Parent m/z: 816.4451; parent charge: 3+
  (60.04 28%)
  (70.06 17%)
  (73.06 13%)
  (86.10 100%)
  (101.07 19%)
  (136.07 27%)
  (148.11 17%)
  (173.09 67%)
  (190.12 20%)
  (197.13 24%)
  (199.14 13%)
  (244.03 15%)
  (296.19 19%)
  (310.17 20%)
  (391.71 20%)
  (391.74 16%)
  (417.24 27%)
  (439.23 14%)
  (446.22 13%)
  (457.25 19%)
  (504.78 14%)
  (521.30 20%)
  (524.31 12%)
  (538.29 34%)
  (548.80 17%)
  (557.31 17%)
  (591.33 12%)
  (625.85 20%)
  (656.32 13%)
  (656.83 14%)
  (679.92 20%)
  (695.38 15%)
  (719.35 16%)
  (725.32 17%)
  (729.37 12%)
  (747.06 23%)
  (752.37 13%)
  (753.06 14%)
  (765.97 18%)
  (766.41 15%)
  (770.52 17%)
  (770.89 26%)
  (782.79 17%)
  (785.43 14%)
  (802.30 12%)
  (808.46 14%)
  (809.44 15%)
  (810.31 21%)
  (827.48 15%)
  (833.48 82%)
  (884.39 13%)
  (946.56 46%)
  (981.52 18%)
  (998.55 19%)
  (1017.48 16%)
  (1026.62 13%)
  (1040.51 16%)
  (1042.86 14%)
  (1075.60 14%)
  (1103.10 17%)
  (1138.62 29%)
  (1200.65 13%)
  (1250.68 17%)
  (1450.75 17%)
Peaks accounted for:
immonium S	60.04
immonium P	70.06
immonium L/I	86.10
immonium Y	136.07
b2	173.09
PVV internal	296.19
y2	310.17
y7++	417.24
PVVVE internal	524.31
y4	538.29
b8-H2O	766.41
y7	833.48
y8	946.56
b10-NH3	981.52
b10	998.55
y9	1075.60
Leading candidate: ATPLSNTVTISLSSELPVVVEYK
P(correct): 90%
Modified residues: none
Error: -2.9 ppm
Matched intensity: 41%
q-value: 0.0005
Source protein: DNA sliding clamp PCNA (L484_022083, W9RPL7)

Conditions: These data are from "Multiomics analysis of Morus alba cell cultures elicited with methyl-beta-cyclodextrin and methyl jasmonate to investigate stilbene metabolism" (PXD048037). Sample organism: Morus alba. The sample: material: suspension culture cells; extract: total protein, phenol extraction, tryptic digest; treatment: control (unelicited); time: 72 h. Digestion was done with trypsin. Acquisition: CID on 6550 iFunnel Q-TOF LC/MS.